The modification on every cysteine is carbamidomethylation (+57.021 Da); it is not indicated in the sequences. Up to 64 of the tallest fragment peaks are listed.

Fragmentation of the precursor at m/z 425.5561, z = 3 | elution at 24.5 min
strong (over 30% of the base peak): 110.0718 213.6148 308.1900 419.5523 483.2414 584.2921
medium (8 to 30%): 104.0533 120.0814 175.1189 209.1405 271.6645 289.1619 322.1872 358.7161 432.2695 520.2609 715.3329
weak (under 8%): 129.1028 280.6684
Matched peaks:
y1: 175.1189
y2: 289.1619
y3++: 213.6148
y4: 483.2414
y5: 584.2921
y6: 715.3329
b3: 432.2695
b4++: 280.6684
b4-H2O++: 271.6645
parent-H2O+++: 419.5523
imm. M: 104.0533
imm. H: 110.0718
imm. F: 120.0814
Interpretation: FRKQMTGHNR
Conf.: 99%
Precursor mass error: +0.2 ppm | Explained intensity: 74% | Bond coverage: 7 of 9 | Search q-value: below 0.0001 | From protein: Large ribosomal subunit protein uL16 (rplP, Q88QM8) | Taxon: Pseudomonas putida | Residues the ladder does not order: F1-K3

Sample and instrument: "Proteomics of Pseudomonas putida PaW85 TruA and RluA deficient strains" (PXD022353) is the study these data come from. The sample originates from Pseudomonas putida KT2440. Sample details: strain: PaW85 (KT2440 isogenic); material: whole cells; genotype: rluA deletion; medium: M9 glucose + casamino acids; time: mid-log phase. The protein sample was treated with trypsin for digestion. Measurements were performed with LTQ Orbitrap XL as the instrument.